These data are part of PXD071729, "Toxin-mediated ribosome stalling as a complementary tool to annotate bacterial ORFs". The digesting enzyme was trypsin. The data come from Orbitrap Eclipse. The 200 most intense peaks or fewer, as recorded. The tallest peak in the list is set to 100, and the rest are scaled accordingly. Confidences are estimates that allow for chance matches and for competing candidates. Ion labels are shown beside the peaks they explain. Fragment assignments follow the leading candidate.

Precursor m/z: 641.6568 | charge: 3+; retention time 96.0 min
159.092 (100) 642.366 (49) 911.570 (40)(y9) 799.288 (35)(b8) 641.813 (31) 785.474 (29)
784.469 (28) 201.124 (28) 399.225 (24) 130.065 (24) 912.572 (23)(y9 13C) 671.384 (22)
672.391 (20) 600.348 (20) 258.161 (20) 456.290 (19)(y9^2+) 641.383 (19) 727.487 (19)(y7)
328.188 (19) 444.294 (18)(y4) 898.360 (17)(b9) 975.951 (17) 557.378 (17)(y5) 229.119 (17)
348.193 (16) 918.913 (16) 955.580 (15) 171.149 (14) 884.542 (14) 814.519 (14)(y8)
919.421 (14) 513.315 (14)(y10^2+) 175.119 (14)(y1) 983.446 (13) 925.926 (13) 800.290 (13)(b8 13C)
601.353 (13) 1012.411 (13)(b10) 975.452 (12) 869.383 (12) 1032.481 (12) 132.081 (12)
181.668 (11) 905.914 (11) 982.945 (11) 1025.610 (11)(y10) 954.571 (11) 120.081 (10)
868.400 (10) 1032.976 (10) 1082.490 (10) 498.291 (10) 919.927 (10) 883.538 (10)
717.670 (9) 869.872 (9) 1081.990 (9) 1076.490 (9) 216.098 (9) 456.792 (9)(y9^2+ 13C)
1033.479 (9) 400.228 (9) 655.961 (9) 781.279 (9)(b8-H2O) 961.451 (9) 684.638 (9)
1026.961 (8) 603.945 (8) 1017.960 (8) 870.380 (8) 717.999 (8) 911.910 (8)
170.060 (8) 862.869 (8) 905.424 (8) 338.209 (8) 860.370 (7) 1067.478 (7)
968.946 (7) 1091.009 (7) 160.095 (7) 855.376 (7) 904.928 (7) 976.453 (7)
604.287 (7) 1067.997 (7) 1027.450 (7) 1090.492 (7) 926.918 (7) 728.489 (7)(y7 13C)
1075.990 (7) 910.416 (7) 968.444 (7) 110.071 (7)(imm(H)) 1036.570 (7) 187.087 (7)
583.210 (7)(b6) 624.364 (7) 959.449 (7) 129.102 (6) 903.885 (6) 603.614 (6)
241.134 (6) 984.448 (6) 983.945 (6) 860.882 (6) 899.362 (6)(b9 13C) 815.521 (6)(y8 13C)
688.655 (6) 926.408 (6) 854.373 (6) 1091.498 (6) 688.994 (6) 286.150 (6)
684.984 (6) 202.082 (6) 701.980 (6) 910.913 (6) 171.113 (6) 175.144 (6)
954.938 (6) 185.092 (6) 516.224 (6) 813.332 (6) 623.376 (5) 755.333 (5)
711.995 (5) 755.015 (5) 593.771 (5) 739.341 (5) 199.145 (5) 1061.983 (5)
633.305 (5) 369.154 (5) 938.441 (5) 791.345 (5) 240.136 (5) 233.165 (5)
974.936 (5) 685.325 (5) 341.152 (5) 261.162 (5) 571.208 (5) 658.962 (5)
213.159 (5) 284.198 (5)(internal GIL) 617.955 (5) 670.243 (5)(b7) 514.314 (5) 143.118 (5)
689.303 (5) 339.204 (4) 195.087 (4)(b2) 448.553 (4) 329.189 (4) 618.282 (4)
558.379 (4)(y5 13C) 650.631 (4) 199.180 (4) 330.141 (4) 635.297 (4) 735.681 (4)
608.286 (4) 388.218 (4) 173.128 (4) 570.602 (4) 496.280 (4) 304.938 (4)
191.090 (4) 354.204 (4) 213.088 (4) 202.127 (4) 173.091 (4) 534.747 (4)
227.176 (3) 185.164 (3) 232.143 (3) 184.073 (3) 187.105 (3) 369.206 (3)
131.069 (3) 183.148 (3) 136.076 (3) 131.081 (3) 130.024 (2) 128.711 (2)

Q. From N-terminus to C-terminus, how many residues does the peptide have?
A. 19 amino acid residues.

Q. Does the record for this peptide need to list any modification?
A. No, nothing to report.

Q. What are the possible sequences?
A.
- GHGTDDSEVNPSGILGLVR (prob. 99%)
Looks chimeric with: DIVAVIASPLQR [z=2] - b2 at 229.12 | b3 at 328.19 | b4 at 399.23 | b5 at 498.29 | y5 at 600.35 | y6 at 671.38 | y7 at 784.47 | y8 at 883.54 | y9 at 954.57